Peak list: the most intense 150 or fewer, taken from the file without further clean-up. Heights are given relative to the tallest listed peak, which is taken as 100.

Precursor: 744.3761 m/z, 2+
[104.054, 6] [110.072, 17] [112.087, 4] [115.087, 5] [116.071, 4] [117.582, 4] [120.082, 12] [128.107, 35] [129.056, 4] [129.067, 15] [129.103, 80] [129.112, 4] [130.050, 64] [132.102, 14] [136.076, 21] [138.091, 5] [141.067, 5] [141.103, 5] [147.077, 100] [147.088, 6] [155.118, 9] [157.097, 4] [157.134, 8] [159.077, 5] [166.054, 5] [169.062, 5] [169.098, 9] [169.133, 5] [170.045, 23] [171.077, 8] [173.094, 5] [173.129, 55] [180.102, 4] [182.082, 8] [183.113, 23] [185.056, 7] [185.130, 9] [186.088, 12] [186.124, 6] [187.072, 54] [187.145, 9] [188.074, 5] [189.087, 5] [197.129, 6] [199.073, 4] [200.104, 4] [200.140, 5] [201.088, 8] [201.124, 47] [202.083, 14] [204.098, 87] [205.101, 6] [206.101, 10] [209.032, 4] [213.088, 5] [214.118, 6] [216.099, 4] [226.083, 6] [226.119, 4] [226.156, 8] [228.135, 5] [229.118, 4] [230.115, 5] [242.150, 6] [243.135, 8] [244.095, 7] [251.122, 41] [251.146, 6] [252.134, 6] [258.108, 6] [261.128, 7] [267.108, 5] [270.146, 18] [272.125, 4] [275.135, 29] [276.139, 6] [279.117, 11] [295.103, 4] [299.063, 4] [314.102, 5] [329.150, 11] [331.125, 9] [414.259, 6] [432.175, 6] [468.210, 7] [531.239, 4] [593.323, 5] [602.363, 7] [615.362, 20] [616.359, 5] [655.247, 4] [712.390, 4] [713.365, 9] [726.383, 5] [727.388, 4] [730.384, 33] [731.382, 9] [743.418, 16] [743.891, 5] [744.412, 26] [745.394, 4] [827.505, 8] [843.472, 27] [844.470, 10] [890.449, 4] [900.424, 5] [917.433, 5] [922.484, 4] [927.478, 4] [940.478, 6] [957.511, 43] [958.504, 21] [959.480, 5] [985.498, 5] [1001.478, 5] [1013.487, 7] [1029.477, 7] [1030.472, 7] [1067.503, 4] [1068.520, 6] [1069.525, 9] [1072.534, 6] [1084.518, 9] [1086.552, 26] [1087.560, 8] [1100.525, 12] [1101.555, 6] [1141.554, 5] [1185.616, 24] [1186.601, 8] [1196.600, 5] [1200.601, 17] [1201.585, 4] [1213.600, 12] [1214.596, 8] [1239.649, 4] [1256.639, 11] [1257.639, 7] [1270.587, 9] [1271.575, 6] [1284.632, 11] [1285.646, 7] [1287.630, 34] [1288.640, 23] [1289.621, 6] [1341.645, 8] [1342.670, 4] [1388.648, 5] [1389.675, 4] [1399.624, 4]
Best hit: VTSNENLDRALAGQ
Confidence: 0.99
Alternative assignments: n/a
Precursor mass error: +0.0 ppm
Matched intensity: 53%
Cleavages seen: 11 of 13
From protein: OmpA-like domain-containing protein (NITMOv2_2507, A0A0K2GD97)
Taxon: Nitrospira moscoviensis
Residues whose order the peaks leave open: V1-T2, R9-A10
Peak labels: 112.087 (imm R-17) | 129.067 (y1-18) | 130.050 (y1-17) | 147.077 (y1) | 157.134 (internal-AL-28) | 171.077 (internal-TS-18) | 173.129 (a2) | 183.113 (b2-18) | 185.130 (internal-AL) | 186.088 (y2-18) | 187.072 (y2-17) | 188.074 (y2-17 iso1) | 189.087 (internal-TS) | 200.140 (internal-NL-28) | 201.124 (b2) | 202.083 (internal-SN) | 204.098 (y2) | 205.101 (y2 iso1) | 216.099 (internal-NE-28) | 226.083 (internal-NE-18) | 228.135 (internal-NL) | 229.118 (internal-LD) | 242.150 (internal-LAG) | 244.095 (internal-NE) | 258.108 (y3-17) | 270.146 (b3-18) | 275.135 (y3) | 276.139 (y3 iso1) | 331.125 (internal-SNE) | 432.175 (internal-TSNE) | 531.239 (b5) | 615.362 (y6) | 616.359 (y6 iso1) | 713.365 (y7-17) | 730.384 (y7) | 731.382 (y7 iso1) | 843.472 (y8) | 844.470 (y8 iso1) | 940.478 (y9-17) | 957.511 (y9) | 1069.525 (y10-17) | 1072.534 (a10) | 1086.552 (y10) | 1087.560 (y10 iso1) | 1100.525 (b10) | 1196.600 (b11-17) | 1200.601 (y11) | 1270.587 (y12-17) | 1287.630 (y12) | 1288.640 (y12 iso1)

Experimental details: Material from Nitrospira moscoviensis was analysed. Recorded for this sample: strain: M-1; genome: NZ_CP011801.1; material: cells; medium: NOB mineral salts medium with nitrite; setting: membrane bioreactor, steady state; extract: membrane protein fraction (DDM solubilised). Proteins were proteolysed with chymotrypsin. Data acquired on Q Exactive.